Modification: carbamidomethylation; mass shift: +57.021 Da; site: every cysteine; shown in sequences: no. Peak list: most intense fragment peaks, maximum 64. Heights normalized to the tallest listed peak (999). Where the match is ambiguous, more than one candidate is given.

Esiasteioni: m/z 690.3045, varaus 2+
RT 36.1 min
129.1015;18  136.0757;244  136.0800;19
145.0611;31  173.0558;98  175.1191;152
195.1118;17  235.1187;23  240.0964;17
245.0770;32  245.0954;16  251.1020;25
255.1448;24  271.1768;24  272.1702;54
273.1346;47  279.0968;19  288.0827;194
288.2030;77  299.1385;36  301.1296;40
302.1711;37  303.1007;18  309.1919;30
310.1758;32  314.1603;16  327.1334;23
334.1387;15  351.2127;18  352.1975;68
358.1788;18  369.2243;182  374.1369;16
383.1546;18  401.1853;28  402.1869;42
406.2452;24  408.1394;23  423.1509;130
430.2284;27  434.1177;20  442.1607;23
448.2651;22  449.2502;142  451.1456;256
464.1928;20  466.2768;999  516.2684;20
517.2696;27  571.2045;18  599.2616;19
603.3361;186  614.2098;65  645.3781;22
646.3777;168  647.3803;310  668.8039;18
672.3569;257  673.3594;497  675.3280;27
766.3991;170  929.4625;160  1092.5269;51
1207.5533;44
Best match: (+43.01)-EDYYYHPPPR (prob. 0.99)
PTMs: carbamylation on the N-terminus | Calculated monoisotopic mass: 1378.5942 Da | Error: +0.2 ppm | Share of listed intensity explained: 65% | Cleavages seen: 9 of 9 | Observed mass: 1378.594 Da | Order not fixed by the main ion series: none
Peak annotations: 466.2768 y4, 451.1456 b3, 136.0757 imm Y, 288.0827 b2, 603.3361 y5, 369.2243 y3, 766.3991 y6, 929.4625 y7, 175.1191 y1, 449.2502 y4-17, 423.1509 a3, 173.0558 b1, 352.1975 y3-17, 614.2098 b4, 272.1702 y2, 1092.5269 y8, 273.1346 internal YH-28, 1207.5533 y9, 301.1296 internal YH, 302.1711 y5^2, 299.1385 internal YY-28, 145.0611 a1, 251.1020 internal DY-28, 255.1448 y2-17, 235.1187 internal HP, 442.1607 internal DYY, 327.1334 internal YY, 448.2651 y4-18, 464.1928 internal YYH, 279.0968 internal DY, 351.2127 y3-18, 195.1118 internal PP

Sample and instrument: Material from Homo sapiens was analysed. Conditions of this sample: clinical group: histologically normal; time: adult; material: CD4+ T cells; extract: basic reversed-phase peptide fractionation; method: basic reversed-phase fractionation, LTQ Orbitrap Elite; fraction: 12. Fragmentation type: HCD.